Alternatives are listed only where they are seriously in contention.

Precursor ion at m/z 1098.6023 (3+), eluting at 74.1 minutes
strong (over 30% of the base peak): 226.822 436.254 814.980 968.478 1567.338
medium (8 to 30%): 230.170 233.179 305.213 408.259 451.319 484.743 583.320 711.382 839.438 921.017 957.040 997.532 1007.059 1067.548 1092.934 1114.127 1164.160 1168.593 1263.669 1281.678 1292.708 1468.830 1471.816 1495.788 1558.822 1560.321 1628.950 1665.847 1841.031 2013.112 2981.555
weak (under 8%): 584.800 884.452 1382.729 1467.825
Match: [TMTpro]-MFQQEVTITAPN[Deamidated]GLHTRPAAQFVK[TMTpro]
Match probability: 0.99
PTMs: a TMTpro tag on the N-terminus, deamidation on N12 and a TMTpro tag on K24 | Molecular formula: C136[13C]14H239N35[15N]4O41S | Calculated monoisotopic mass: 3292.7887 Da | Cleavages seen: 12 of 23 | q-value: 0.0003 | Observed mass: 3292.785 Da | Order not fixed by the main ion series: P11-N12, G13-V23
Peaks accounted for: 305.213 intact tag, 408.259 a1, 436.254 b1, 451.319 y1, 583.320 b2, 711.382 b3, 814.980 y12 2+, 839.438 b4, 921.017 y14 2+, 968.478 b5, 1007.059 y16 2+, 1067.548 b6, 1092.934 precursor-NH3 3+, 1114.127 y18 2+, 1168.593 b7, 1263.669 b8-H2O, 1281.678 b8, 1382.729 b9, 1628.950 y12, 1665.847 b12, 1841.031 y14, 2013.112 y16

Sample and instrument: The enzyme used for digestion was trypsin. The instrument in this experiment was Orbitrap Fusion Lumos.